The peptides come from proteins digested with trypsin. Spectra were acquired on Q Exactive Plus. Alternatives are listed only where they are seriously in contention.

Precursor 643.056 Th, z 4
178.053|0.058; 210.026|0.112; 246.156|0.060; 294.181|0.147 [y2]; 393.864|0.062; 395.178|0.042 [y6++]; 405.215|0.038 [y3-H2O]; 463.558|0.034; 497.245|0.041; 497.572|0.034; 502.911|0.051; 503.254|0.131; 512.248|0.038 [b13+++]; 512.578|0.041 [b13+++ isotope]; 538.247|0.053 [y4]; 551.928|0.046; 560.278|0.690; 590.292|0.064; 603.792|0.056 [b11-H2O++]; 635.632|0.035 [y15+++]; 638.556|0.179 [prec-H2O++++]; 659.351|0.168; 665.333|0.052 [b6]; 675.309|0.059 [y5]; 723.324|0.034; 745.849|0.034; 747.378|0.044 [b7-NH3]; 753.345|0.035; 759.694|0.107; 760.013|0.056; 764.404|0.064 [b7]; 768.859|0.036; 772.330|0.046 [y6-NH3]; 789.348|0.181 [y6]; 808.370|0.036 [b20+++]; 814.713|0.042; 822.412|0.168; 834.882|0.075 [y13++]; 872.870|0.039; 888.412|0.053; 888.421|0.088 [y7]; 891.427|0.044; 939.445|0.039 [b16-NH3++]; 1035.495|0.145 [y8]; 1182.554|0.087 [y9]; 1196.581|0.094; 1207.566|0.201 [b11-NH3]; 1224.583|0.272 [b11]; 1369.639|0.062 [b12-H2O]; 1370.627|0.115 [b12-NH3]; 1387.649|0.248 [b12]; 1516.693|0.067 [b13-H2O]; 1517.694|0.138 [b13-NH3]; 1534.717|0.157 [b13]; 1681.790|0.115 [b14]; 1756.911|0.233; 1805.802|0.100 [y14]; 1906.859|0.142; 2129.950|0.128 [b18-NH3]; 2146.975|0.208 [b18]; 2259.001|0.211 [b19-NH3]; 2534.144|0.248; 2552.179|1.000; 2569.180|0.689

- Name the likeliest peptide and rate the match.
  QPRPGEVHGEHYFFVNHDEFK
Assignment confidence: 99%

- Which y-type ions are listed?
  y2, y4, y5, y6, y7, y8, y9, y13, y14 and y15.

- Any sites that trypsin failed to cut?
  No, none.